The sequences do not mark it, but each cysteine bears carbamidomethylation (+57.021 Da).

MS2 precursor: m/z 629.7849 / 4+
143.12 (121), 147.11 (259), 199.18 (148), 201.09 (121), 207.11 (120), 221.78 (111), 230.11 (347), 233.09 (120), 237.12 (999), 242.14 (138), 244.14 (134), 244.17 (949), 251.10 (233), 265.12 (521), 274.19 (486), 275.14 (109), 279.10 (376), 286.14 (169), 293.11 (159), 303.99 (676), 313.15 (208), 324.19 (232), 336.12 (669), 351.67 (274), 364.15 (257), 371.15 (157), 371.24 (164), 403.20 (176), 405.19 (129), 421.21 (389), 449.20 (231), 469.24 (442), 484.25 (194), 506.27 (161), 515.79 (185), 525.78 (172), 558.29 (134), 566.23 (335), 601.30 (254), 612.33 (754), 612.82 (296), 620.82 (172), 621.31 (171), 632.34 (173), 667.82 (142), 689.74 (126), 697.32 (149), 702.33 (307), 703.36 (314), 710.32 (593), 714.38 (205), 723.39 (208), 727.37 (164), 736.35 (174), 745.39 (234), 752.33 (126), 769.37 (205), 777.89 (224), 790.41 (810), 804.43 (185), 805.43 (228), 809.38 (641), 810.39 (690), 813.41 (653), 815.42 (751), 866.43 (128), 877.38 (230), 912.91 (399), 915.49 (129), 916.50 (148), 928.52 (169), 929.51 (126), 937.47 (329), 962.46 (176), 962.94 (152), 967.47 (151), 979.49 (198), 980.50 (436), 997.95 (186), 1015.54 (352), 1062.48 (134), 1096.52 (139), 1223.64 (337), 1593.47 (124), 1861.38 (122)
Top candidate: TQYEAVASSNMHEAEEWYRSK
Assignment confidence: highly likely, 90%
Chemical formula: C108H158N30O38S
Calculated mass: 2515.1074 Da
Mass error: +1.2 ppm
Backbone bonds with an ion: 7 of 20
Source protein: Glial fibrillary acidic protein (GFAP, Q28115)
Position in protein: 236-256
Organism: Bos taurus
Order taken from the database: T1-Q2, A5-V6, S8-M11, H12-S20
Ions assigned:
147.11,y1
230.11,b2
667.82,y10++
877.38,y14++
912.91,y15++
997.95,y17++
1062.48,y18++
Another precursor seems to contribute: YDGLVGM[Oxidation]FDPK, 2+, precursor 629.29. Ions: y2 244.17, b2 279.10, b3 336.12, b4 449.20, y6 710.32, b7 752.33, y7 809.38, y9 979.49

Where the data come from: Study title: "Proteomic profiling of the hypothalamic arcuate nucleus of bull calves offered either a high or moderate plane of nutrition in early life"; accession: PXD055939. Biological source: Bos taurus. The digestion used trypsin. Instrument used: Q Exactive HF. Fragmentation used: HCD.